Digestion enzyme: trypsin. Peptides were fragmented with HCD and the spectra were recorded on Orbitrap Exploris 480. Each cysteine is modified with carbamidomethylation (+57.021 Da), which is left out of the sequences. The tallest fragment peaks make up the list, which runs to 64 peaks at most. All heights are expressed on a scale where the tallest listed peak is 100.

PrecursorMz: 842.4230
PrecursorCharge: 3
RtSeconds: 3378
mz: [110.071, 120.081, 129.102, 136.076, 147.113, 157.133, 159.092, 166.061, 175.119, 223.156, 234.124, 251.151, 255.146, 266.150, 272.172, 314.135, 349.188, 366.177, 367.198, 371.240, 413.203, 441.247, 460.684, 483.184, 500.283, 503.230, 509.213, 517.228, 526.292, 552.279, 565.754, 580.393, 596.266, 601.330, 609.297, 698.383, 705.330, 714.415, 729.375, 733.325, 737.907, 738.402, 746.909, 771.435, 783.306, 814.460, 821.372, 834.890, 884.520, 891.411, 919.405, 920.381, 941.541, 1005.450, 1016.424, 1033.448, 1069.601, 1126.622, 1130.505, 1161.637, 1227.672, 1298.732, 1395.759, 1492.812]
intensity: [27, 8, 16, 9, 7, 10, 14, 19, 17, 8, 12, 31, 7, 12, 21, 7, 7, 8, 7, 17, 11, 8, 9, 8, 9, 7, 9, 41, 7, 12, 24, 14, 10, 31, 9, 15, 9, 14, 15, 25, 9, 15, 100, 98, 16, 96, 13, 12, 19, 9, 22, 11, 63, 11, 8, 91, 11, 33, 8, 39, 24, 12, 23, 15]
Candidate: IHDTEHWNPPATGQGIGLTEVPR, high, 99%
Modified residues: none
Elemental formula: C111H169N33O35
Calculated monoisotopic mass: 2524.2459 Da
Mass error: +0.5 ppm
Backbone bonds with an ion: 19 of 22
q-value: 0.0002
Precursor neutral mass: 2524.247 Da
Order not fixed by the main ion series: I1-H2, T4-E5, P10-A11
Assigned peaks:
* 746.909 = y15^2
* 771.435 = y7
* 1033.448 = b8
* 941.541 = y9
* 517.228 = b8^2
* 1126.622 = y11
* 601.330 = y5
* 251.151 = b2
* 110.071 = H immonium
* 733.325 = b6
* 565.754 = b9^2
* 1227.672 = y12
* 1395.759 = y14
* 919.405 = b7
* 272.172 = y2
* 884.520 = y8
* 175.119 = y1
* 371.240 = y3
* 1492.812 = y15
* 698.383 = y14^2
* 738.402 = y15-NH3^2
* 159.092 = W immonium
* 714.415 = y6
* 821.372 = b15^2
* 266.150 = internal PPA
* 552.279 = internal PPATGQ
* 1069.601 = y10
* 1005.450 = a8
* 596.266 = b5
* 500.283 = y4
* 705.330 = a6
* 737.907 = y15-H2O^2
* 891.411 = a7
* 483.184 = internal HDTE
* 223.156 = a2
* 366.177 = b3
* 1016.424 = b8-NH3
* 1130.505 = b9
* 367.198 = internal PPAT
* 255.146 = y2-NH3